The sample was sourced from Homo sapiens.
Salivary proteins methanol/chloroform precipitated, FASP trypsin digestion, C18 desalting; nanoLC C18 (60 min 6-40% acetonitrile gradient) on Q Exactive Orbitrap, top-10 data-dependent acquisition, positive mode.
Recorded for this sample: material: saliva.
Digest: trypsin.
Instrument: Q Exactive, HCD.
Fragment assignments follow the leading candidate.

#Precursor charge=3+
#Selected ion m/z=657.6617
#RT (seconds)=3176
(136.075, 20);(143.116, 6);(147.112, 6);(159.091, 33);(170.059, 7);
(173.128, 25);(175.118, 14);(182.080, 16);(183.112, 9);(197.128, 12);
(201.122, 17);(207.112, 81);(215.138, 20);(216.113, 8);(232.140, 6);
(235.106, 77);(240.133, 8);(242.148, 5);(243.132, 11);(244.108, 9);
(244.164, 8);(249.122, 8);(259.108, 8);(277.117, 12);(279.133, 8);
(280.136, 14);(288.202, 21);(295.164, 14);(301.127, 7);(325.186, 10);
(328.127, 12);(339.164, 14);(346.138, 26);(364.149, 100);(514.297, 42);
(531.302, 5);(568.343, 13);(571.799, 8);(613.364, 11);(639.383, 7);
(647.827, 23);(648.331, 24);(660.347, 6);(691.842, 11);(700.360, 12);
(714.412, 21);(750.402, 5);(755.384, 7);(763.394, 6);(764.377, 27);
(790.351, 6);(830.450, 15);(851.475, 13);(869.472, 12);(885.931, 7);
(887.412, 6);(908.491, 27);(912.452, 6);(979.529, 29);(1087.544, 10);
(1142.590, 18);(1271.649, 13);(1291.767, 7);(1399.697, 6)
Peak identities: 175.118 y1, 288.202 y2, 514.297 y4, 613.364 y5, 714.412 y6, 851.475 y7, 908.491 y8, 979.529 y9, 1142.590 y10, 571.799 y10^2+, 1399.697 y12, 764.377 y14^2+, 885.931 y16^2+, 201.122 b2, 691.842 y12-NH3^2+, 183.112 b2-H2O, 240.133 b3-H2O, 173.128 a2, 301.127 GWG internal, 346.138 EYA-H2O internal, 364.149 EYA internal, 136.075 immonium Y, 159.091 immonium W
Candidates:
#1 VTGWGAQEYAGHTVPELR, very strong
Modifications: none; Bonds covered: 12 of 17; Protein: Transmembrane protease serine 11D (TMPRSS11D, O60235); Taxon: Homo sapiens; Cleavage: one end was not made by the enzyme; Order not fixed by the main ion series: V1-T2, G3-W4, G5-A6, Q7-E8, P15-E16